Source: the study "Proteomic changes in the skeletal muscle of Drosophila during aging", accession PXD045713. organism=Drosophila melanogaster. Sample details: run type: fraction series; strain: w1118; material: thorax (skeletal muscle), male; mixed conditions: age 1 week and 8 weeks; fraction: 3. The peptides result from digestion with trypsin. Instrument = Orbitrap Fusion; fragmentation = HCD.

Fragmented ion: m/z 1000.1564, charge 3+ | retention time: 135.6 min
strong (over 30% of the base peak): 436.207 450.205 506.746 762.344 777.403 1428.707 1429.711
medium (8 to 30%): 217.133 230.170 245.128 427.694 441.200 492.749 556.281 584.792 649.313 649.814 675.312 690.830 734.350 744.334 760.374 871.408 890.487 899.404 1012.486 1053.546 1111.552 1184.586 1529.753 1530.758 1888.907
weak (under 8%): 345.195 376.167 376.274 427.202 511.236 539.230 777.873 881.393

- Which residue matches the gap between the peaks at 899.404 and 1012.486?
  Observed 113.082, residue mass 113.084, matched to leucine or isoleucine (L/I).

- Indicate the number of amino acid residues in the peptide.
  25 amino acid residues.

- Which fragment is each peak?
  y7 777.403
y8 +L 890.487
y9 +Y 1053.546
y10 +M 1184.586
y12 +PF 1428.707
y13 +T 1529.753
b1 +[TMT6plex]-D 345.195
b4 +ESN 675.312
b5 +S 762.344
b6 +H 899.404
b6^2 450.205
b7 +L 1012.486
b7^2 506.746
b8 +V 1111.552
b8^2 556.281
b9^2 +G 584.792
b10^2 +E 649.313
y7-NH3 760.374
b5-H2O 744.334
b6-H2O 881.393
b6-H2O^2 441.200
b11-H2O^2 690.830
a5 734.350
a6 871.408
PF-CO internal 217.133
PF internal 245.128
PFM internal 376.167
PFMY internal 539.230
tag ion 230.170
b10^2 M+1 649.814
y12 M+1 1429.711
y13 M+1 1530.758

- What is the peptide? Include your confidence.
  #1 [TMT6plex]-DESNSHLVGETATPFMYLPFGFGPR [99%]

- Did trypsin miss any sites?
  It has none.

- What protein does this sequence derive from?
  Probable cytochrome P450 12e1, mitochondrial (Cyp12e1, Q9VGZ0), residues 442 to 466.

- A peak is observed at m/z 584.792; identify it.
  The signal at m/z 584.792 corresponds to b9^2, namely the first 9 residues (DESNSHLVG), charge 2+.